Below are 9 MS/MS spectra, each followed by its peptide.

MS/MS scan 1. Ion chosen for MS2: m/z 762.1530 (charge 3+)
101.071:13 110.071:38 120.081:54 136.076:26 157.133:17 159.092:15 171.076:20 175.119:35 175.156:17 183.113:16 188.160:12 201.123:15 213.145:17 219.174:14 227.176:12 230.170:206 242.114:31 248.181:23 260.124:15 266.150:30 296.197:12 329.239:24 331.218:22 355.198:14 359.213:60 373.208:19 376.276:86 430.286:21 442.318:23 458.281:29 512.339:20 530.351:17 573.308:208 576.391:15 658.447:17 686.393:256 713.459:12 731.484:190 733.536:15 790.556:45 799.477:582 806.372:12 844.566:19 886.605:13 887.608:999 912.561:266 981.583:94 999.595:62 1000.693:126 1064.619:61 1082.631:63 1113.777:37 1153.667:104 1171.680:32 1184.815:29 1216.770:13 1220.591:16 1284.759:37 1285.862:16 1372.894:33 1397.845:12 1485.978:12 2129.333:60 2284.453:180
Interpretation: [TMT6plex]-EVDILISTALIPGK[TMT6plex]K[TMT6plex]
Confidence in the match: confident
Lower-ranked matches: -
Marked peaks:
887.608: y4
799.477: b5
912.561: b6
686.393: b4
573.308: b3
230.170: tag ion
2284.453: p
1000.693: y5
1153.667: b9-H2O
981.583: b7-H2O
376.276: y1
1082.631: b8-H2O
999.595: b7
359.213: b1
790.556: y3
1113.777: y6
1284.759: b10
1372.894: y9
1171.680: b9
242.114: STA-H2O internal
1184.815: y7
458.281: b2
331.218: a1
430.286: a2
512.339: PGK[TMT6plex] internal
373.208: ISTA internal
183.113: IS-H2O internal
1285.862: y8
733.536: y2
260.124: STA internal
201.123: IS internal
1485.978: y10
227.176: IL internal
1397.845: b11

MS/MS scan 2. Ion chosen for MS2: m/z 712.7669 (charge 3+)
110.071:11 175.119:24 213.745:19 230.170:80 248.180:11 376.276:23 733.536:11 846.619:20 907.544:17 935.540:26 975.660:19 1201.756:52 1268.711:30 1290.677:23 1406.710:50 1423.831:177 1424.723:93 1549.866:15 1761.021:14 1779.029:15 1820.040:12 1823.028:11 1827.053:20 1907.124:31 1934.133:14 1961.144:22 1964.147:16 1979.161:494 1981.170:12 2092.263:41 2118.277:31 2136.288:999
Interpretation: [TMT6plex]-K[TMT6plex]C[Carbamidomethyl]STPEEIK[TMT6plex]K[TMT6plex]
Confidence in the match: fairly confident
Lower-ranked matches: -
Marked peaks:
2136.288: p
230.170: tag ion
1201.756: y6
935.540: b4
1290.677: b7
376.276: y1
846.619: y3
975.660: y4
907.544: a4
1549.866: y9
1761.021: b9
733.536: y2

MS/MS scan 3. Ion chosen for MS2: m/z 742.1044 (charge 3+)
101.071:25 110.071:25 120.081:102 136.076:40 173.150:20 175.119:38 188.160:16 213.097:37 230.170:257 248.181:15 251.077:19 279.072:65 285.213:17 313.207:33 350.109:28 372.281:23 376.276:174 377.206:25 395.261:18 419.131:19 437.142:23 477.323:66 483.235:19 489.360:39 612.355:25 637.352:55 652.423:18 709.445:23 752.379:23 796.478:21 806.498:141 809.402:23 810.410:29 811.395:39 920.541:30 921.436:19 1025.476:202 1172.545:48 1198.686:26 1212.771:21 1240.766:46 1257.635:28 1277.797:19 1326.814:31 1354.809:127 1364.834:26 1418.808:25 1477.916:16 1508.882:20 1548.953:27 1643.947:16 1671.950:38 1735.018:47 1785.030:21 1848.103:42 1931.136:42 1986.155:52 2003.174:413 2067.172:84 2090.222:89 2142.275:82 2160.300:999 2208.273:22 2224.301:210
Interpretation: [TMT6plex]-M[Oxidation]LGEALSK[TMT6plex]NPGYIK[TMT6plex]
Confidence in the match: confident
Lower-ranked matches: -
Marked peaks:
230.170: tag ion
2224.301: p
376.276: y1
806.498: y5
1354.809: b9-CH4SO
1735.018: y12
1240.766: b8-CH4SO
1848.103: y13
136.076: imm. Y
489.360: y2
1671.950: b12-CH4SO
920.541: y6
1548.953: y10
1364.834: y8
377.206: b1
612.355: b4-CH4SO
1418.808: b9
709.445: y4
796.478: b6-CH4SO
1785.030: b13-CH4SO
1508.882: b11-CH4SO
1277.797: y7
652.423: y3
1477.916: y9

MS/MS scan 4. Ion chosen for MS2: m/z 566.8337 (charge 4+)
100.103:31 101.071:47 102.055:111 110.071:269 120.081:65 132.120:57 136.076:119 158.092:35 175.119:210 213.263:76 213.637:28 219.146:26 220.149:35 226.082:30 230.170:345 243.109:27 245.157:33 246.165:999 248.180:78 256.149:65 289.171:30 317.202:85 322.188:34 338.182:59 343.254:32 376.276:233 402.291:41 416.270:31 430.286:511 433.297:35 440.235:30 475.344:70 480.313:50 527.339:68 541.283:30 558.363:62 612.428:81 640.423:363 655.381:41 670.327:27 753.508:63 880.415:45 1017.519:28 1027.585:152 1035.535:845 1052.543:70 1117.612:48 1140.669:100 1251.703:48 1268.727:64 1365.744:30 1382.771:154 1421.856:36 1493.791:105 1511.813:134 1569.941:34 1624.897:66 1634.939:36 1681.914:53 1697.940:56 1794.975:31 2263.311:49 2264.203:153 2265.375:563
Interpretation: [TMT6plex]-SLPLLENQIK[TMT6plex]ETHQR
Confidence in the match: confident
Lower-ranked matches: -
Marked peaks:
430.286: b2
640.423: b4
230.170: tag ion
110.071: imm. H
175.119: y1
1382.771: y9
1027.585: y6
1511.813: y10
102.055: imm. E
1493.791: y10-H2O
1140.669: y7
317.202: b1
612.428: a4
527.339: b3
1624.897: y11
1268.727: y8
753.508: b5
1251.703: y8-NH3
101.071: imm. Q
402.291: a2
158.092: y1-NH3
440.235: y3
1365.744: y9-NH3
541.283: y4
670.327: y5

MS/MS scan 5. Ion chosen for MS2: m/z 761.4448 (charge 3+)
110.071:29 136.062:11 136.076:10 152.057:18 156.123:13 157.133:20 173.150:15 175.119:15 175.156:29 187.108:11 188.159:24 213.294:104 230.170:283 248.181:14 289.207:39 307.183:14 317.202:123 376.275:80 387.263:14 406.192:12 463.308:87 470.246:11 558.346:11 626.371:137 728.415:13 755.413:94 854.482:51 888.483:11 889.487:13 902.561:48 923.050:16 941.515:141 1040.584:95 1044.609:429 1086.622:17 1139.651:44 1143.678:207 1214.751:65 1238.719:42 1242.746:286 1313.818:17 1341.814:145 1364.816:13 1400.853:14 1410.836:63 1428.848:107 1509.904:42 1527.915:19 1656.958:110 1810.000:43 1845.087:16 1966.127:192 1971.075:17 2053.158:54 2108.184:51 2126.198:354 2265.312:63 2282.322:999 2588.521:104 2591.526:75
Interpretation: [TMT6plex]-SPGTK[TMT6plex]DVVVSVEYSK[TMT6plex]
Confidence in the match: confident
Lower-ranked matches: -
Marked peaks:
2282.322: p
1044.609: b6
1242.746: b8
230.170: tag ion
1143.678: b7
1966.127: y14
1341.814: b9
941.515: y6
626.371: y3
317.202: b1
1656.958: b12
1428.848: b10
1040.584: y7
755.413: y4
463.308: y2
376.275: y1
1214.751: a8
1410.836: b10-H2O
854.482: y5
1139.651: y8
1509.904: b11-H2O
1238.719: y9
289.207: a1
1527.915: b11
1313.818: a9
1400.853: a10
728.415: PGTK[TMT6plex]D internal
187.108: VS internal
136.076: imm. Y

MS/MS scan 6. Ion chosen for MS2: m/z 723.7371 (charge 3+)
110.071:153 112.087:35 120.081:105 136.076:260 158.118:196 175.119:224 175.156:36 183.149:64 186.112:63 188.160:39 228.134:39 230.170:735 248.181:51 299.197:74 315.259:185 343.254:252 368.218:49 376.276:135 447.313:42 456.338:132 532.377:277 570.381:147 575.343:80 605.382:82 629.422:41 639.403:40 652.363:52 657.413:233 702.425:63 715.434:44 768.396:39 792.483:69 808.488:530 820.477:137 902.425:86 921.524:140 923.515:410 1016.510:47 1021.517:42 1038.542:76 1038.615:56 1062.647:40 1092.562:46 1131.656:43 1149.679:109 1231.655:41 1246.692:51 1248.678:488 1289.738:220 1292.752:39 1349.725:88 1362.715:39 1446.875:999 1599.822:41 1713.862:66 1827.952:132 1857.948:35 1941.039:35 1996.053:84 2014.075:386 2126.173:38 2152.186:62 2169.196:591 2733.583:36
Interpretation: [TMT6plex]-ILNSYTPIDDFEK[TMT6plex]R
Confidence in the match: confident
Lower-ranked matches: -
Marked peaks:
230.170: tag ion
2169.196: p
808.488: y4
1248.678: y8
923.515: y5
532.377: y2
136.076: imm. Y
343.254: b1
657.413: b4
175.119: y1
315.259: a1
570.381: b3
921.524: b6
820.477: b5
456.338: b2
120.081: imm. F
1349.725: y9
1038.542: y6
792.483: a5
1713.862: y12
1246.692: b9
1131.656: b8
1021.517: y6-NH3
1231.655: y8-NH3
629.422: a4
1599.822: y11
639.403: b4-H2O
228.134: LN internal
112.087: imm. R-NH3

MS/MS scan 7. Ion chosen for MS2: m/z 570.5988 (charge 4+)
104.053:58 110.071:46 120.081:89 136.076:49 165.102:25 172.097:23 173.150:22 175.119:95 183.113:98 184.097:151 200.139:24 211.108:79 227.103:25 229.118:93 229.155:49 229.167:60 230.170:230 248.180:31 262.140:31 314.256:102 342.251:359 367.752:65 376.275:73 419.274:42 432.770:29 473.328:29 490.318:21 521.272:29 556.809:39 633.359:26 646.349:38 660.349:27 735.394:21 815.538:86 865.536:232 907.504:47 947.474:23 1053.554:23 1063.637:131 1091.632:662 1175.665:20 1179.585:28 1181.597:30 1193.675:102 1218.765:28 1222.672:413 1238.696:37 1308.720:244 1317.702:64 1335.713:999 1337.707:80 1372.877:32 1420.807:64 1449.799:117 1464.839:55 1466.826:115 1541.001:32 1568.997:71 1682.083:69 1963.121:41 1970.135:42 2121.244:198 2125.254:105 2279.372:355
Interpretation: [TMT6plex]-LK[TMT6plex]DAEK[TMT6plex]PVLFFER
Confidence in the match: fairly confident
Lower-ranked matches: -
Marked peaks:
2279.372: p
230.170: tag ion
175.119: y1
120.081: imm. F
815.538: b3
1568.997: b8
1682.083: b9
1464.839: y10
907.504: y7
1372.877: b6
1541.001: a8

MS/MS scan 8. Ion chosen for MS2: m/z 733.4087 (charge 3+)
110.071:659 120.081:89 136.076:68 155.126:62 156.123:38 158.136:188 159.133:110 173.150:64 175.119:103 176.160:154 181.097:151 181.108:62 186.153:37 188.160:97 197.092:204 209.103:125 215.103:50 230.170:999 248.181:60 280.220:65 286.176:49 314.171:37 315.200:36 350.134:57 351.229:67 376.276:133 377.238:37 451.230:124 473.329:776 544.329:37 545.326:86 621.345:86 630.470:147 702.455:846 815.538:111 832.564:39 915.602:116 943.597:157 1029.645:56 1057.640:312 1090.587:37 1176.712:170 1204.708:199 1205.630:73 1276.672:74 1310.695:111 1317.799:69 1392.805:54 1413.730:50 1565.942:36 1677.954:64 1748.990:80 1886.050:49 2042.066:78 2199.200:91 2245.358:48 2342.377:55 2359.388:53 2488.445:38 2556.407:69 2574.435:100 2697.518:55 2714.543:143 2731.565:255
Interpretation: [Acetyl]-TAVHAGNINFK[TMT6plex]WDPK[TMT6plex]
Confidence in the match: fairly confident
Lower-ranked matches: -
Marked peaks:
230.170: tag ion
473.329: y2
110.071: imm. H
197.092: b2-H2O
376.276: y1
451.230: b4
120.081: imm. F
1392.805: y7
215.103: b2
286.176: a3
314.171: b3

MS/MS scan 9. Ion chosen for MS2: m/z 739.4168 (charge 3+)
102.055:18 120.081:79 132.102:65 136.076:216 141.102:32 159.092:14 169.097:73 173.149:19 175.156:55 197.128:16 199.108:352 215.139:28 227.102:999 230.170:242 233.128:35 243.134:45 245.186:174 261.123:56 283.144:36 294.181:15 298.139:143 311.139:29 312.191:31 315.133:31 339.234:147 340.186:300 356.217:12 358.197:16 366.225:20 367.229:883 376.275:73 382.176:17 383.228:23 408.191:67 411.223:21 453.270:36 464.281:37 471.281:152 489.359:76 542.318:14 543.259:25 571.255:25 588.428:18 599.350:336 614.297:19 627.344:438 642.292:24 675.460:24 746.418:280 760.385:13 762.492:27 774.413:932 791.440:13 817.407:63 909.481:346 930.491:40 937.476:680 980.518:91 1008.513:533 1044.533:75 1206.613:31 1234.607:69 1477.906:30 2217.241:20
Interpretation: [TMT6plex]-LC[Carbamidomethyl]EQGINPEALSSVIK[TMT6plex]
Confidence in the match: fairly confident
Lower-ranked matches: -
Marked peaks:
230.170: tag ion
245.186: y2^2
489.359: y2
1044.533: b7
376.275: y1
817.407: b5
930.491: b6
762.492: y5
675.460: y4
102.055: imm. E
588.428: y3
760.385: b4

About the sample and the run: Biological source: Homo sapiens. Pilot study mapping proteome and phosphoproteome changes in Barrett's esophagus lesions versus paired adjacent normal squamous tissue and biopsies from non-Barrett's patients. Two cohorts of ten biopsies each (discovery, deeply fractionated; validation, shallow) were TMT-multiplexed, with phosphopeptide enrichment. Proteins were subjected to digestion with trypsin. Analysis was carried out on Q Exactive HF-X. The software merged each recognised isotope cluster into one peak at charge 1.